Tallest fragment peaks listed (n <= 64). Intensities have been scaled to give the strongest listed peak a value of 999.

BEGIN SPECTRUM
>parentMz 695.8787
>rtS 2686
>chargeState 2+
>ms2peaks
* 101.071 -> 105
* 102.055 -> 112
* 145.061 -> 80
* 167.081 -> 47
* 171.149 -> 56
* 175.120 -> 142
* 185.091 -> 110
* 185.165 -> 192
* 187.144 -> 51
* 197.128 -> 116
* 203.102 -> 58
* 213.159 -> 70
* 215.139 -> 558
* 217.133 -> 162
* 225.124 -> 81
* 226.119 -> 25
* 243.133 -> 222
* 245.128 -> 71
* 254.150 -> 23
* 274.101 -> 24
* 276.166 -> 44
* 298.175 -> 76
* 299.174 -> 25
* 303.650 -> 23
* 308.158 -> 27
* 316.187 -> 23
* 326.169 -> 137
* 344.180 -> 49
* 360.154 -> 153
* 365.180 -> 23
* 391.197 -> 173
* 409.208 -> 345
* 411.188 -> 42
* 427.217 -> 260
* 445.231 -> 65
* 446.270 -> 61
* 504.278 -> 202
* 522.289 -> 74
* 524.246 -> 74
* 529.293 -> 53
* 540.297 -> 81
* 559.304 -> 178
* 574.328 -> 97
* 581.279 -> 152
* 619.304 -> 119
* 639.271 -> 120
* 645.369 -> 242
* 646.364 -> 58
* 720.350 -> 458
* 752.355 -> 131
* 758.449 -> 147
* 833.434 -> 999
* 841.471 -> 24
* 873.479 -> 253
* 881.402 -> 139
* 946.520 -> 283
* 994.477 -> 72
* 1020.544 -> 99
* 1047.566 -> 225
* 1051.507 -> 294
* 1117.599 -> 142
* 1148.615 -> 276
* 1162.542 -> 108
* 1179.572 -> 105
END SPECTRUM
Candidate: EITTIITDTVER [99%]
Modified residues: none
Theoretical neutral mass: 1389.7351 Da
Cleavages seen: 8 of 11
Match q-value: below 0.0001
From protein: DUF445 domain-containing protein (RAM_02160, A0A9R0U5V5)
Position in protein: 377-388
Organism: Amycolatopsis mediterranei
Order not fixed by the main ion series: E1-I2, T9-E11
Peak identities: {"102.06": "a1", "175.12": "y1", "185.09": "internal TT-H2O", "203.10": "internal TT", "215.14": "a2", "225.12": "b2-H2O", "243.13": "b2", "316.19": "a3", "326.17": "b3-H2O", "344.18": "b3", "427.22": "b4-H2O", "445.23": "b4", "504.28": "y4", "540.30": "b5-H2O", "619.30": "y5", "720.35": "y6", "833.43": "y7", "946.52": "y8", "1047.57": "y9", "1148.62": "y10"}
Probable second peptide in the scan: IVQGLEIDDFSR/2 at m/z 696.36, with b2 213.16, y4 524.25, y5 639.27, y6 752.36, y7 881.40, y8 994.48, y9 1051.51

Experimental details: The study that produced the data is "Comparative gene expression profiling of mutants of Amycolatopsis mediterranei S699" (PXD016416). Species sampled: Amycolatopsis mediterranei S699. Sample details: material: cells. The digest was prepared with trypsin. MS instrument: Q Exactive.